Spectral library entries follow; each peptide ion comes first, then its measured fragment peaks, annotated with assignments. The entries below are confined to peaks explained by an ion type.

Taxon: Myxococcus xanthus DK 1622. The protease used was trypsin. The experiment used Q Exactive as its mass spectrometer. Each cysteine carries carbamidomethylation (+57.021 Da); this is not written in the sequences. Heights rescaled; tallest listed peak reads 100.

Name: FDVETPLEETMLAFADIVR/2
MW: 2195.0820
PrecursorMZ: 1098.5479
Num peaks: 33
175.119 11 y1
183.149 10 int. PL-CO
187.107 6 int. DV-CO
211.144 9 int. PL
215.102 7 int. DV
229.118 16 int. VE
235.107 6 a2
263.102 38 b2
312.154 7 int. VET-H2O
330.165 12 int. VET
340.186 12 int. PLE
344.145 7 int. DVE
362.170 20 b3
387.271 22 y3
463.218 8 a4
469.229 12 int. PLEE
491.213 12 b4
502.297 9 y4
570.277 8 int. PLEET
573.335 15 y5
574.250 9 b5-H2O
592.260 11 b5
720.402 27 y6
791.440 33 y7
802.919 9 y14++
904.523 22 y8
1035.564 15 y9
1136.611 24 y10
1265.655 25 y11
1394.698 21 y12
1507.781 8 y13
1604.835 100 y14
1705.883 14 y15
Probability: 99%

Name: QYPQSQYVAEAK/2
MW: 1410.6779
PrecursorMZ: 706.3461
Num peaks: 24
101.071 15 a1
129.102 18 y1-H2O
130.086 14 y1-NH3
136.076 43 immonium Y
147.113 19 y1
198.124 7 int. PQ-CO
218.151 39 y2
226.119 48 int. PQ
264.134 100 a2
274.118 27 b2-H2O
292.129 13 b2
313.150 8 int. PQS
418.229 19 y4
503.260 6 y9-H2O++
551.777 7 y10-H2O++
552.273 22 y10-NH3++
560.787 52 y10++
604.268 13 b5
680.357 16 y6
697.339 7 prec-H2O++
877.379 7 b7-H2O
895.452 42 y8
1023.509 7 y9
1120.559 76 y10
Probability: 99%

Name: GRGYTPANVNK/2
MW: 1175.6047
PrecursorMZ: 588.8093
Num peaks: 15
84.081 40 immonium K-NH3
87.056 29 immonium N
129.102 100 y1-H2O
130.087 18 y1-NH3
136.076 40 immonium Y
147.113 46 y1
244.128 15 y2-NH3
261.156 63 y2
283.139 12 int. PAN
409.203 11 b8++
535.263 32 b5
580.298 15 prec-NH3++
703.354 19 b7
817.388 76 b8
916.464 41 b9
Probability: 99%

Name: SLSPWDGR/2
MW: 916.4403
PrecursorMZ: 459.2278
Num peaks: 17
70.066 73 immonium P
86.097 100 immonium L/I
157.097 20 int. SP-CO
159.092 35 immonium W
173.129 96 a2
175.119 25 y1
185.093 10 int. SP
201.123 52 b2
232.140 36 y2
288.156 8 b3
315.653 43 y5++
347.168 14 y3
350.161 7 y6-H2O++
359.169 9 y6++
533.247 16 y4
630.297 29 y5
717.331 28 y6
Probability: 99%